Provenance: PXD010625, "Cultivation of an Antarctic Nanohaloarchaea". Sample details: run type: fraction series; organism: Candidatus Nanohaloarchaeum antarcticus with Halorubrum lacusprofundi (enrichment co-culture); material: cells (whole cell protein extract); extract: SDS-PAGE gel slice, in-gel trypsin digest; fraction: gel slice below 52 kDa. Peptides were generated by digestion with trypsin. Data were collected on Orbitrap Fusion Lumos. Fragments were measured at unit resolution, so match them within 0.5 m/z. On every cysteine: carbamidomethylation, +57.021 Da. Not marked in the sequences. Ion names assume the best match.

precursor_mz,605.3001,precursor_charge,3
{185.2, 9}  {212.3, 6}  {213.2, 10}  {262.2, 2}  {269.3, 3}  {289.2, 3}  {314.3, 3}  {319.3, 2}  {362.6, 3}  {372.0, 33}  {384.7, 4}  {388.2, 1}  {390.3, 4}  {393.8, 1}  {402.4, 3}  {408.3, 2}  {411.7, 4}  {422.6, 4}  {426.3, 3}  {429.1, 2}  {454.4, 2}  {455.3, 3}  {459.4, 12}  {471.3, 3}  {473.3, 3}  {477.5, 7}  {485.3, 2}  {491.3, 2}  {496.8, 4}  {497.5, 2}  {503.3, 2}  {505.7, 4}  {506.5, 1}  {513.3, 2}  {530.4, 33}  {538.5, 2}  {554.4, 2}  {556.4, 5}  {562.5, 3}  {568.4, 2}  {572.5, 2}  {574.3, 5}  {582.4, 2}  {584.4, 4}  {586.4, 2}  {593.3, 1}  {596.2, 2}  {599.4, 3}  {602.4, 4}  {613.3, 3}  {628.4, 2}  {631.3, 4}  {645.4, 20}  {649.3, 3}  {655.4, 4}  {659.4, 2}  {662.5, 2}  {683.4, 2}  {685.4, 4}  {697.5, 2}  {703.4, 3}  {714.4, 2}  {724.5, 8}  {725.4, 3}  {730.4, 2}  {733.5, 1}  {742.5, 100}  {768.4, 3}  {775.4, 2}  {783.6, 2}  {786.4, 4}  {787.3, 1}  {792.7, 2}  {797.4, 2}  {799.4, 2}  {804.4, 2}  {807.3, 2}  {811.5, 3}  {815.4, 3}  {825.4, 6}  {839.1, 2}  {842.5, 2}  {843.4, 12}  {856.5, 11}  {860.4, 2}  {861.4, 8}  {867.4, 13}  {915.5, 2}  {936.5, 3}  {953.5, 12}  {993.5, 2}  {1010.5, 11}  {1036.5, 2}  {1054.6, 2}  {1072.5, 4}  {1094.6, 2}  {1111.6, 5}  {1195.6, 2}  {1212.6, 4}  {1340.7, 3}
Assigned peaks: 289.2 y2 | 402.4 y3 | 459.4 y4 | 530.4 y5 | 645.4 y6 | 742.5 y7 | 372.0 y7++ | 856.5 y8 | 953.5 y9 | 477.5 y9++ | 1010.5 y10 | 1111.6 y11 | 556.4 y11++ | 1212.6 y12 | 1340.7 y14 | 213.2 b2 | 314.3 b3 | 602.4 b6 | 703.4 b7 | 861.4 b9 | 1072.5 b11 | 724.5 y7-H2O | 936.5 y9-NH3 | 584.4 b6-H2O | 685.4 b7-H2O | 786.4 b8-H2O | 843.4 b9-H2O | 1054.6 b11-H2O | 811.5 b17-H2O++ | 185.2 a2 | 574.3 a6 | 787.3 b8-H2O M+1
Likeliest peptide: LVTCGATTGPNPDAGLNR, 0.99
Modifications: only the fixed ones
Chemical formula: C74H124N24O27S
Calculated mass: 1812.8788 Da
Precursor mass error: -0.2 ppm
Matched intensity: 67%
Bond coverage: 14 of 17
Measured neutral mass: 1812.878 Da
Order taken from the database: L1-V2, G5-A6, N17-R18